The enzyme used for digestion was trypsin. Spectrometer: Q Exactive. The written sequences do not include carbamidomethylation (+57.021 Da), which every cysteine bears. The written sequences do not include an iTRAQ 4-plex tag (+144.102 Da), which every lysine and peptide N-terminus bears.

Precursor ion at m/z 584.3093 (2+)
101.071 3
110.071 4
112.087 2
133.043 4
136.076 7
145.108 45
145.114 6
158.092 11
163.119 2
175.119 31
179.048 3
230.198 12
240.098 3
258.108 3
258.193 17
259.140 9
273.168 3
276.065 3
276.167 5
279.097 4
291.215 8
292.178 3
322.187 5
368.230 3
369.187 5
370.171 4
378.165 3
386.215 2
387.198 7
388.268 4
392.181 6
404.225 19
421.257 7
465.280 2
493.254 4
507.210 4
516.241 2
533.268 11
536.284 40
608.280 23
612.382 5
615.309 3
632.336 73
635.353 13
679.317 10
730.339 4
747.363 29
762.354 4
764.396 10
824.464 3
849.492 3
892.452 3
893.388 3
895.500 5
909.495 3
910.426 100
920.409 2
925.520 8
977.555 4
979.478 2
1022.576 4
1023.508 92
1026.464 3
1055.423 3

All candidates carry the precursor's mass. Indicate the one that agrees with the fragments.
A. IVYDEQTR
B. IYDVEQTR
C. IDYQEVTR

The answer is B.

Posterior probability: 99%
What each peak is: imm. Q (101.071), imm. R-NH3 (112.087), imm. Y (136.076), cleaved tag (145.108), y1-NH3 (158.092), y1 (175.119), a1 (230.198), int. EQ-H2O (240.098), int. EQ (258.108), b1 (258.193), y2-NH3 (259.140), y2 (276.167), int. YD (279.097), int. YDV (378.165), y3-H2O (386.215), y3-NH3 (387.198), y3 (404.225), b2 (421.257), int. YDVE (507.210), y4-NH3 (516.241), y4 (533.268), b3 (536.284), y5-NH3 (615.309), y5 (632.336), b4 (635.353), y6-NH3 (730.339), y6 (747.363), b5 (764.396), b6 (892.452), y7 (910.426)